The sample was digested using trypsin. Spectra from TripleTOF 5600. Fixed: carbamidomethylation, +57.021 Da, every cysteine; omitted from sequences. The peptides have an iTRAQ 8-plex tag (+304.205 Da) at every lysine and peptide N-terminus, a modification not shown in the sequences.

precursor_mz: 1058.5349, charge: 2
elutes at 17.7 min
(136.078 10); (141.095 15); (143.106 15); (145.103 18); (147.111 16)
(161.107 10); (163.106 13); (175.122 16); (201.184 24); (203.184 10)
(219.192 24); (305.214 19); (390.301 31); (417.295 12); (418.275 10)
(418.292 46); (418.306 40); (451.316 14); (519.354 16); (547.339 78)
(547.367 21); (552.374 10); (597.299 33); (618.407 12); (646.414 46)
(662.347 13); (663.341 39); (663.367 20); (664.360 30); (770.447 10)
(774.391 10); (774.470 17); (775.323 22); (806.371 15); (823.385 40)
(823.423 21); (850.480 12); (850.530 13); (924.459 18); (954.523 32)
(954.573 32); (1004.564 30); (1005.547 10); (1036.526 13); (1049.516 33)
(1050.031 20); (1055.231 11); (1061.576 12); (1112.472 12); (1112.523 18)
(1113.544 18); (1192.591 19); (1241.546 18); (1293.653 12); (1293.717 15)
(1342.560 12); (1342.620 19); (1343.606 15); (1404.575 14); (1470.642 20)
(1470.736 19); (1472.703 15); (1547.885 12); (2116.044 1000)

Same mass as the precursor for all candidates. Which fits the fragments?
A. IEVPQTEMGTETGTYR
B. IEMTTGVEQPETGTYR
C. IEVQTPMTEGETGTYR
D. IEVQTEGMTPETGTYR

Which one? D, IEVQTEGMTPETGTYR. For the b and y ions, the match counts are 6 for A, 6 for B, 9 for C and 15 for D.

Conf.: 0.99
Ions assigned: 2116.044 [precursor]; 547.339 [b2]; 418.292 [b1]; 646.414 [b3]; 823.385 [y7]; 597.299 [y5]; 1049.516 [precursor-H2O++]; 390.301 [a1]; 1004.564 [b6]; 1050.031 [precursor-NH3++]; 1470.642 [y13]; 1342.620 [y12]; 305.214 [cleaved tag]; 924.459 [y8]; 1112.523 [y10]; 1241.546 [y11]; 774.470 [b4]; 175.122 [y1]; 519.354 [a2]; 806.371 [y7-NH3]; 1061.576 [b7]; 618.407 [a3]; 1293.653 [b9]; 136.078 [imm(Y)]